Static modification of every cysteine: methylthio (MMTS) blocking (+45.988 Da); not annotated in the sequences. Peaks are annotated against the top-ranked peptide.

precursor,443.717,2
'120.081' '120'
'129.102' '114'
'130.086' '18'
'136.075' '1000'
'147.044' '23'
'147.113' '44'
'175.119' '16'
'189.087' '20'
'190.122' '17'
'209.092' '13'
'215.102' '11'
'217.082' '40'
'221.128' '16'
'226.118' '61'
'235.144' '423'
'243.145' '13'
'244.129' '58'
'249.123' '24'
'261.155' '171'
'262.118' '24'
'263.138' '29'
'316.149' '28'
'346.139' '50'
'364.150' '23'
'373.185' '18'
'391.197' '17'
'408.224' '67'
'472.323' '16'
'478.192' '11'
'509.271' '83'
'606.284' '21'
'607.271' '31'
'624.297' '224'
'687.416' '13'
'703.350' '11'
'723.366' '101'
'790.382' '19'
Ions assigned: immonium F at 120.081, y1-H2O at 129.102, y1-NH3 at 130.086, immonium Y at 136.075, y1 at 147.113, DT-CO internal at 189.087, VD internal at 215.102, DT internal at 217.082, TF-CO internal at 221.128, a2 at 235.144, y2-H2O at 243.145, y2-NH3 at 244.129, TF internal at 249.123, y2 at 261.155, FN internal at 262.118, b2 at 263.138, VDT internal at 316.149, DTF-H2O internal at 346.139, DTF internal at 364.150, y3-NH3 at 391.197, y3 at 408.224, DTFN internal at 478.192, y4 at 509.271, y5-H2O at 606.284, y5-NH3 at 607.271, y5 at 624.297, y6 at 723.366
Putative peptide: YVDTFNK (prob. 0.99)
Modified residues: none
Elemental formula: C41H59N9O13
Explained intensity: 93%
Source protein: Protein transport protein sec16 (AXG93_2490s1400, A0A176W5R0)
Protein's organism: Marchantia polymorpha
Order not shown by the fragments: none

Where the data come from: Sample organism: Marchantia polymorpha. The proteins had been digested by trypsin. Mass spectrometer: Orbitrap Exploris 480. Fragmentation method: HCD.